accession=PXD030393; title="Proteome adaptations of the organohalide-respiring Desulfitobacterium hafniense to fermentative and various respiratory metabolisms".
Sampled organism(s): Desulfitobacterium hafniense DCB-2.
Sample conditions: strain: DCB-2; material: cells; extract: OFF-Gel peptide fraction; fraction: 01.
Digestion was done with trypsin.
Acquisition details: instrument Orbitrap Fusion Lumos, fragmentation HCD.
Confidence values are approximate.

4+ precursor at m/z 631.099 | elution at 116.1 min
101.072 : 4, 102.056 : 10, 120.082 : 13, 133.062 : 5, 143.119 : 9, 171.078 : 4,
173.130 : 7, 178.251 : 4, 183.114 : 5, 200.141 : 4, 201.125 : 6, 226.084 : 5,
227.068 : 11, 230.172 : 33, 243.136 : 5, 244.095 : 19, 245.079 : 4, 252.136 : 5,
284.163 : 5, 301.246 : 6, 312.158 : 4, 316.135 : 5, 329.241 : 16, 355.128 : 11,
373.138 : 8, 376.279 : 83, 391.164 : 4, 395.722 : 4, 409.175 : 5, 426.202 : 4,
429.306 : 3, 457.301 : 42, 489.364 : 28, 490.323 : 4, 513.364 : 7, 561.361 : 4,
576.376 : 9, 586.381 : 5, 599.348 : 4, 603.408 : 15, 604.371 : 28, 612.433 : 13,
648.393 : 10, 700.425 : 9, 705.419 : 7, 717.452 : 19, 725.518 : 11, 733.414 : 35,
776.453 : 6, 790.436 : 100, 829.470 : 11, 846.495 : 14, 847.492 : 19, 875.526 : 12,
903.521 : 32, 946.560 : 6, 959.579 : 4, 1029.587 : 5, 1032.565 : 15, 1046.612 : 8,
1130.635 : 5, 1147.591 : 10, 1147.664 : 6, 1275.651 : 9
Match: (tmt)-VQFEGIEDQVTSLENNLK(tmt) - confident, 99%
Mods: a TMT 6/10/11-plex tag on the N-terminus and a TMT 6/10/11-plex tag on K18
Formula: C105[13C]8H183N25[15N]2O37
Share of listed intensity explained: 82%
Protein match: Efflux transporter, RND family, MFP subunit (Dhaf_4521, B8FWM4)
Position in protein: 148-165
Protein's organism: Desulfitobacterium hafniense
Precursor neutral mass: 2520.367 Da
Order taken from the database: none
Peak labels:
101.072 : 4 "Q immonium", 102.056 : 10 "E immonium", 120.082 : 13 "F immonium", 133.062 : 5 "unknown", 143.119 : 9 "unknown", 171.078 : 4 "unknown",
173.130 : 7 "int. VT-CO", 178.251 : 4 "unknown", 183.114 : 5 "int. VT-H2O", 200.141 : 4 "unknown", 201.125 : 6 "int. VT", 226.084 : 5 "unknown",
227.068 : 11 "int. ED-H2O", 230.172 : 33 "tag ion", 243.136 : 5 "int. IE", 244.095 : 19 "int. DQ", 245.079 : 4 "int. ED", 252.136 : 5 "unknown",
284.163 : 5 "unknown", 301.246 : 6 "a1", 312.158 : 4 "unknown", 316.135 : 5 "unknown", 329.241 : 16 "b1", 355.128 : 11 "int. EDQ-H2O",
373.138 : 8 "int. EDQ", 376.279 : 83 "y1", 391.164 : 4 "unknown", 395.722 : 4 "unknown", 409.175 : 5 "unknown", 426.202 : 4 "unknown",
429.306 : 3 "a2", 457.301 : 42 "b2", 489.364 : 28 "y2", 490.323 : 4 "unknown", 513.364 : 7 "unknown", 561.361 : 4 "unknown",
576.376 : 9 "a3", 586.381 : 5 "y3-NH3", 599.348 : 4 "unknown", 603.408 : 15 "y3", 604.371 : 28 "b3", 612.433 : 13 "unknown",
648.393 : 10 "unknown", 700.425 : 9 "y4-NH3", 705.419 : 7 "a4", 717.452 : 19 "y4", 725.518 : 11 "unknown", 733.414 : 35 "b4",
776.453 : 6 "unknown", 790.436 : 100 "b5", 829.470 : 11 "y5-NH3", 846.495 : 14 "y5", 847.492 : 19 "unknown", 875.526 : 12 "a6",
903.521 : 32 "b6", 946.560 : 6 "unknown", 959.579 : 4 "y6", 1029.587 : 5 "y7-NH3", 1032.565 : 15 "b7", 1046.612 : 8 "y7",
1130.635 : 5 "y8-NH3", 1147.591 : 10 "b8", 1147.664 : 6 "y8", 1275.651 : 9 "b9"